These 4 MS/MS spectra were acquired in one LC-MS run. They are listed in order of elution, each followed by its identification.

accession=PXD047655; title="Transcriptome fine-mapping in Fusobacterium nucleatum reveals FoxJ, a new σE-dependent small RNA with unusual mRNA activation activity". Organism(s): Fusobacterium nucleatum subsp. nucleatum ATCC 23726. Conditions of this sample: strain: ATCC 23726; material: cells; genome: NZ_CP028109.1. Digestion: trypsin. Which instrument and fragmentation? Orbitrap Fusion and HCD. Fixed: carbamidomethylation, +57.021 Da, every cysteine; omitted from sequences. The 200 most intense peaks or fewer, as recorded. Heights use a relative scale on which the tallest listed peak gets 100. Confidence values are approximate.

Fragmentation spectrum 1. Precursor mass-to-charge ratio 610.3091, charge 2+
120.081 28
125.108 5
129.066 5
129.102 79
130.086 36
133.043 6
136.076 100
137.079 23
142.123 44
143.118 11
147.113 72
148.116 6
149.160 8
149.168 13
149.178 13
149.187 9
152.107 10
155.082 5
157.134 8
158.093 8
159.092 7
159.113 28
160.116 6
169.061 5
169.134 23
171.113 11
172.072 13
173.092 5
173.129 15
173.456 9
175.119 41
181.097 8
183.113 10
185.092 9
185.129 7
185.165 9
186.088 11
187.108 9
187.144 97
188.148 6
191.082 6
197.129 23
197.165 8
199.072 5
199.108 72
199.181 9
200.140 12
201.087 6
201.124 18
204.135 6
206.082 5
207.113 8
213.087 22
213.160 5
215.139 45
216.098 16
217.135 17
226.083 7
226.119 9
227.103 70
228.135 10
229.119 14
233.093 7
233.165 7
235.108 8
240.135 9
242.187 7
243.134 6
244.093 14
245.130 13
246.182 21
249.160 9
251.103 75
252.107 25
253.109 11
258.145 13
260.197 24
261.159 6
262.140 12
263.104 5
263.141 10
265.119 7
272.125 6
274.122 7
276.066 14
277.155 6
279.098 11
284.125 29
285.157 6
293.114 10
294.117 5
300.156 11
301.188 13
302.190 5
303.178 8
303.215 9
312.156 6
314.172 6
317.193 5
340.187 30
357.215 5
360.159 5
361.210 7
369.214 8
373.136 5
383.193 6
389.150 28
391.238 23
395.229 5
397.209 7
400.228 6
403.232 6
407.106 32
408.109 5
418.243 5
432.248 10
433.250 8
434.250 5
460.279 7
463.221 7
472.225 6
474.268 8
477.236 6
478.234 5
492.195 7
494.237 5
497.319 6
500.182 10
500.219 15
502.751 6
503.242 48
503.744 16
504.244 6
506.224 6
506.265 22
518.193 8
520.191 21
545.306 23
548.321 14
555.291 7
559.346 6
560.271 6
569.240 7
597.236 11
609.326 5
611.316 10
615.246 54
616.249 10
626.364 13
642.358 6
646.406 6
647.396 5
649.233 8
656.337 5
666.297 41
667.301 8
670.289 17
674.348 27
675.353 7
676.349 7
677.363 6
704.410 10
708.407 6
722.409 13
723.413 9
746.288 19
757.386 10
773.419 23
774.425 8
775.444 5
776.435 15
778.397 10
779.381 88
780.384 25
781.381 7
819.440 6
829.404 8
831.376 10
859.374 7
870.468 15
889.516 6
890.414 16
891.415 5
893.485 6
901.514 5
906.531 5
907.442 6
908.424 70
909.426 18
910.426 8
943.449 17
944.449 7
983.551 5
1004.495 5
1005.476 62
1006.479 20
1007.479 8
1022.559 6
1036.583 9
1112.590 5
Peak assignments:
147.11  y1 +K
260.20  y2 +L
391.24  y3 +M
506.27  y4 +N(deam)
666.30  y5 +C
779.38  y6 +L
908.42  y7 +E
1005.48  y8 +P
503.24  y8++
215.14  b2 +IT
129.10  y1-H2O
130.09  y1-NH3
242.19  y2-H2O
890.41  y7-H2O
494.24  y8-H2O++
197.13  b2-H2O
187.14  a2
340.19  PEL internal
360.16  N(deam)ML internal
389.15  LCN(deam) internal
407.11  CN(deam)M internal
500.22  PELC internal
518.19  ELCN(deam) internal
520.19  LCN(deam)M internal
615.25  PELCN(deam) internal
746.29  PELCN(deam)M internal
133.04  imm. C(cam)
148.12  y1 isotope
188.15  a2 isotope
408.11  CN(deam)M internal isotope
503.74  y8++ isotope
504.24  y8++ 2nd isotope
616.25  PELCN(deam) internal isotope
667.30  y5 isotope
780.38  y6 isotope
781.38  y6 2nd isotope
891.42  y7-H2O isotope
909.43  y7 isotope
910.43  y7 2nd isotope
1006.48  y8 isotope
1007.48  y8 2nd isotope
Plausible peptides:
- ITPELCN(deam)MLK (confidence 99%)
Modified residues: deamidation on N7
Calculated monoisotopic mass: 1218.5988 Da
Precursor mass error: +3.9 ppm
Bonds covered: 8 of 9

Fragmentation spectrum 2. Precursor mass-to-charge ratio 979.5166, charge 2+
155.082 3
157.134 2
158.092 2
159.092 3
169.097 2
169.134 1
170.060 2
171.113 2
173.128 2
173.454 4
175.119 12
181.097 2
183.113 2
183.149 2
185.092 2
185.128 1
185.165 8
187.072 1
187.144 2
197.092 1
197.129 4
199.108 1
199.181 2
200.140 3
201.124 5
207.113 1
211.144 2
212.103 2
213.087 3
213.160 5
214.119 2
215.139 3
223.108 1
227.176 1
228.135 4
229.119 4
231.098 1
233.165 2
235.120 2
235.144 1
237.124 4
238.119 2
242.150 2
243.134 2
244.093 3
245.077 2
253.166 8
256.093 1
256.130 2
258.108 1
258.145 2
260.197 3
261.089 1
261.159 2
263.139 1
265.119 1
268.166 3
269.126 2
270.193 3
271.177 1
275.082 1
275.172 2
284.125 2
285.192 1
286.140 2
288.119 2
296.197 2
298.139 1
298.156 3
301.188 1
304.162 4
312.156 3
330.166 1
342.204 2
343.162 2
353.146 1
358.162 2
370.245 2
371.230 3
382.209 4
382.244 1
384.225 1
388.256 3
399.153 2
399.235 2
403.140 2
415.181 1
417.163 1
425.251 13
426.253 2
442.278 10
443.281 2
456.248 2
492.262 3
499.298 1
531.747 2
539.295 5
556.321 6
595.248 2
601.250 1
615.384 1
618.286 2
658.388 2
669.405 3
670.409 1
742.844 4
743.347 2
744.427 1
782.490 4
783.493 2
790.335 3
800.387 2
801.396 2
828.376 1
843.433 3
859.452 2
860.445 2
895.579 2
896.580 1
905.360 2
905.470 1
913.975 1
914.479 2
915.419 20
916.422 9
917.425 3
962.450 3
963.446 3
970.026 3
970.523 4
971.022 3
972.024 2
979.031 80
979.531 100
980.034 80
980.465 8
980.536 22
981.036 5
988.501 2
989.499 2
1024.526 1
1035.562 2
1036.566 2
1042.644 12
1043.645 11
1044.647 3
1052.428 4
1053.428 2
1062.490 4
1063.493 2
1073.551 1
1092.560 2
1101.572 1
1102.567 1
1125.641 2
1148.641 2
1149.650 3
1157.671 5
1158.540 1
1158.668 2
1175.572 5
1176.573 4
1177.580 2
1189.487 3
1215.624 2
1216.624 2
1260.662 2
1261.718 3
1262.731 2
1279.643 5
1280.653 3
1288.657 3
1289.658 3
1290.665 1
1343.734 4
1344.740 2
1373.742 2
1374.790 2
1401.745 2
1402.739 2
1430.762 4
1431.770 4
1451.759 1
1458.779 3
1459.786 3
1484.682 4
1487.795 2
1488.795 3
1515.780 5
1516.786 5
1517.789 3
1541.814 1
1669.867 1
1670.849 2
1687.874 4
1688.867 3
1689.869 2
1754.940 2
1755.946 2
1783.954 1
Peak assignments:
175.12  y1 +R
442.28  y4 +PGI
556.32  y5 +N
669.41  y6 +I
782.49  y7 +I
895.58  y8 +I
1042.64  y9 +F
1157.67  y10 +D
1343.73  y12 +GE
1430.76  y13 +S
1687.87  y15 +EQ
270.19  b2 +IR
399.24  b3 +E
800.39  b7
915.42  b8 +D
1062.49  b9 +F
531.75  b9++
1175.57  b10 +I
1288.66  b11 +I
1401.75  b12 +I
1515.78  b13 +N
1669.87  b15 +PG
158.09  y1-NH3
271.18  y2-NH3
425.25  y4-NH3
539.30  y5-NH3
1670.85  y15-NH3
913.98  y16-NH3++
253.17  b2-NH3
382.21  b3-NH3
1158.54  b10-NH3
1260.66  a11
1373.74  a12
1487.80  a13
970.03  precursor-H2O++
970.52  precursor-NH3++
979.03  precursor++
155.08  PG internal
171.11  GI internal
187.07  GE internal
199.18  II-CO internal
200.14  IN-CO internal
212.10  NP internal
227.18  II internal
228.14  IN internal
233.17  FI-CO internal
245.08  ED internal
258.11  EQ internal
261.16  FI internal
268.17  PGI internal
269.13  NPG internal
426.25  y4-NH3 isotope
443.28  y4 isotope
670.41  y6 isotope
783.49  y7 isotope
801.40  b7 isotope
896.58  y8 isotope
914.48  y16-NH3++ isotope
916.42  b8 isotope
917.43  b8 2nd isotope
971.02  precursor-NH3++ isotope
979.53  precursor++ isotope
980.03  precursor++ 2nd isotope
980.54  precursor++ 3rd isotope
1043.65  y9 isotope
1044.65  y9 2nd isotope
1063.49  b9 isotope
1158.67  y10 isotope
1176.57  b10 isotope
1177.58  b10 2nd isotope
1289.66  b11 isotope
1290.67  b11 2nd isotope
1344.74  y12 isotope
1402.74  b12 isotope
1431.77  y13 isotope
1488.80  a13 isotope
1516.79  b13 isotope
1517.79  b13 2nd isotope
1688.87  y15 isotope
1689.87  y15 2nd isotope
Plausible peptides:
- IREQSGEDFIIINPGIR picked at isotope +1 (confidence 90%)
Modified residues: none
Calculated monoisotopic mass: 1956.0429 Da
Bonds covered: 13 of 16

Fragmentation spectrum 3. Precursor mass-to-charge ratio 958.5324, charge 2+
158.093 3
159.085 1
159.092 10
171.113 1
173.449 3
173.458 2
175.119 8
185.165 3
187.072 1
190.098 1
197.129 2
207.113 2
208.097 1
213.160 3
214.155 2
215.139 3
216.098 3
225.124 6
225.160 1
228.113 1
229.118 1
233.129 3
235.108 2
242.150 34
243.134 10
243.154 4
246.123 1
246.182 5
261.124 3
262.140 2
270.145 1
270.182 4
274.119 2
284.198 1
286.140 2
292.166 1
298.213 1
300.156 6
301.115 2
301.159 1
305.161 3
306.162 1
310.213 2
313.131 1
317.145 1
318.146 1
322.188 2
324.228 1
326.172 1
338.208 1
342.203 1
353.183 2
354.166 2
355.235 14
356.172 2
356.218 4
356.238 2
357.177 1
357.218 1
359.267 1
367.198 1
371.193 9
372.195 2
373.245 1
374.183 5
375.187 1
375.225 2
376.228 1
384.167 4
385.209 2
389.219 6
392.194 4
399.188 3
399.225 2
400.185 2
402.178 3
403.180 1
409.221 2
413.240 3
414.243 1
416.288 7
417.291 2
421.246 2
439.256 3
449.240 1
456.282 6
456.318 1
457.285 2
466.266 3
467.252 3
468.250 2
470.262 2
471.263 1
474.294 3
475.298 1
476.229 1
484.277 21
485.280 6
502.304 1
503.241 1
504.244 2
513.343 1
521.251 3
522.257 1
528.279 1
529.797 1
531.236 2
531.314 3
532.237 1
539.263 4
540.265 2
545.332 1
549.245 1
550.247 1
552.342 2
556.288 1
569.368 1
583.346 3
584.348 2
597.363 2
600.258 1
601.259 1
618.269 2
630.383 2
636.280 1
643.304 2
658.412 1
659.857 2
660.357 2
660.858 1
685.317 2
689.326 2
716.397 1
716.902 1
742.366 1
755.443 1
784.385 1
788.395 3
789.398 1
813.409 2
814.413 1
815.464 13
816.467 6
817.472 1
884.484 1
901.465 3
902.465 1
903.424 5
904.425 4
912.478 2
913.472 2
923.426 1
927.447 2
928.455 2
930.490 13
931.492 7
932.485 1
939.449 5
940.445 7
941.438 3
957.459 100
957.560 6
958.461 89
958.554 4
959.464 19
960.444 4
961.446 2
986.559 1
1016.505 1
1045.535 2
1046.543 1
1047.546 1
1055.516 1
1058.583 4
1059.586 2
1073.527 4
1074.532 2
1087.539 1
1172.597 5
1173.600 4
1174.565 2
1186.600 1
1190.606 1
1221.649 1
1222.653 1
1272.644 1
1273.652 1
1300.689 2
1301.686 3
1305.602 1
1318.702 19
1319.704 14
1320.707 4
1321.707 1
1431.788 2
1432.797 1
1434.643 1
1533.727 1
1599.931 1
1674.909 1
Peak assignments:
246.18  y2 +VK
359.27  y3 +L
416.29  y4 +G
531.31  y5 +D
630.38  y6 +V
815.46  y8 +GQ
930.49  y9 +N(deam)
1058.58  y10 +K
529.80  y10++
1221.65  y11 +Y
1318.70  y12 +P
659.86  y12++
1431.79  y13 +I
716.40  y13++
242.15  b2 +LQ
355.24  b3 +L
484.28  b4 +E
597.36  b5 +I
912.48  y9-H2O
913.47  y9-NH3
1300.69  y12-H2O
1301.69  y12-NH3
225.12  b2-NH3
338.21  b3-NH3
466.27  b4-H2O
467.25  b4-NH3
214.16  a2
456.28  a4
569.37  a5
171.11  GL internal
185.17  LV-CO internal
213.16  LV internal
215.14  LE-CO internal
233.13  PY-CO internal
243.13  LE internal
261.12  PY internal
270.18  GLV internal
286.14  DGL internal
292.17  YK internal
301.12  N(deam)GQ internal
353.18  QLE-H2O internal
356.22  LEI internal
371.19  QLE internal
385.21  VDGL internal
389.22  PYK internal
400.19  N(deam)GQV internal
502.30  IPYK internal
504.24  PYKN(deam) internal
689.33  PYKN(deam)GQ internal
243.15  b2 isotope
356.24  b3 isotope
372.20  QLE internal isotope
417.29  y4 isotope
457.29  a4 isotope
485.28  b4 isotope
660.36  y12++ isotope
660.86  y12++ 2nd isotope
716.90  y13++ isotope
816.47  y8 isotope
817.47  y8 2nd isotope
931.49  y9 isotope
1059.59  y10 isotope
1222.65  y11 isotope
1319.70  y12 isotope
1320.71  y12 2nd isotope
1321.71  y12 3rd isotope
1432.80  y13 isotope
Plausible peptides:
- LQLEIPYKN(deam)GQVDGLVK picked at isotope +1 (confidence 90%)
Modified residues: deamidation on N9
Calculated monoisotopic mass: 1914.0462 Da
Bonds covered: 13 of 16

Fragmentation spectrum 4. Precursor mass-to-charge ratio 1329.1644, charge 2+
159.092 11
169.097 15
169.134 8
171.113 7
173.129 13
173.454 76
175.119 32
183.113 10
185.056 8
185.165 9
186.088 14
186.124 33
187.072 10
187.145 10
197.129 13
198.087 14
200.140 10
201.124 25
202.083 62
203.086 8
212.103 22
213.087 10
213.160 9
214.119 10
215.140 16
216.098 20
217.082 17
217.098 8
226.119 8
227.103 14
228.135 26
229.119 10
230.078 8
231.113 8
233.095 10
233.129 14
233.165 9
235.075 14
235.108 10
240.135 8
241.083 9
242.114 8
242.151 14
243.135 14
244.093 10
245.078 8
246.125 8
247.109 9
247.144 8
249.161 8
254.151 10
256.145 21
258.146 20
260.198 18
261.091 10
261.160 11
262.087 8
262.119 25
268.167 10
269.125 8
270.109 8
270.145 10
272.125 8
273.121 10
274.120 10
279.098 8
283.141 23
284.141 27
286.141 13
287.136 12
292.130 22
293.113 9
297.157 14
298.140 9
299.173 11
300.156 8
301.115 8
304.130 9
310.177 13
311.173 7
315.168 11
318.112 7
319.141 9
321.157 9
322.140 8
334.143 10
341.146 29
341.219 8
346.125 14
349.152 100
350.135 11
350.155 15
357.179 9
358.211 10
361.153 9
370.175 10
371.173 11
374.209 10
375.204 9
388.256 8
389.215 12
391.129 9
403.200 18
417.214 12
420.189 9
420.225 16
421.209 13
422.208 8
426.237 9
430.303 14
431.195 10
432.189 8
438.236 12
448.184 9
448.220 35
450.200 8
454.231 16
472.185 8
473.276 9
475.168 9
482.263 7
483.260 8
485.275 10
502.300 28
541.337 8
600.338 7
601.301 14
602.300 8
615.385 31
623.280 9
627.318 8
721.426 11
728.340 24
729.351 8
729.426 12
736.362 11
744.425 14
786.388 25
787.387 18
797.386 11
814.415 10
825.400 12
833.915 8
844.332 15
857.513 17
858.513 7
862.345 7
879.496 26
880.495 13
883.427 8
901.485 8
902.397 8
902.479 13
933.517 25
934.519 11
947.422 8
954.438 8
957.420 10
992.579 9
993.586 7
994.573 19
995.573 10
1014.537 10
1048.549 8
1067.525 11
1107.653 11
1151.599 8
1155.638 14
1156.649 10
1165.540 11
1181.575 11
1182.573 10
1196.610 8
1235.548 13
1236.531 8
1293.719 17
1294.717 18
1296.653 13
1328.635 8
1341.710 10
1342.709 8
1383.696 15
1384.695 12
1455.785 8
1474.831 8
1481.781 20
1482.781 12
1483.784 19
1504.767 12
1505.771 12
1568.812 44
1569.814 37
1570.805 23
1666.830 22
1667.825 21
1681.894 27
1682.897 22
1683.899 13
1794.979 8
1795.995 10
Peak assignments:
175.12  y1 +R
389.22  y3 +VD
502.30  y4 +I
615.39  y5 +I
744.43  y6 +E
857.51  y7 +L
994.57  y8 +H
1107.65  y9 +L
1293.72  y11 +GE
1481.78  y13 +GM
1568.81  y14 +S
1681.89  y15 +I
1794.98  y16 +I
217.08  b2 +TD
346.13  b3 +E
475.17  b4 +E
862.35  b8
273.12  y2-NH3
485.28  y4-NH3
844.33  b8-H2O
957.42  b9-H2O
858.51  y7 isotope
995.57  y8 isotope
1294.72  y11 isotope
1482.78  y13 isotope
1483.78  y13 2nd isotope
1569.81  y14 isotope
1570.81  y14 2nd isotope
1682.90  y15 isotope
1683.90  y15 2nd isotope
1796.00  y16 isotope
Plausible peptides:
- TDEETGQTIISGMGELHLEIIVDR picked at isotope +1 (confidence 99%)
Modified residues: none
Calculated monoisotopic mass: 2655.3062 Da
Bonds covered: 16 of 23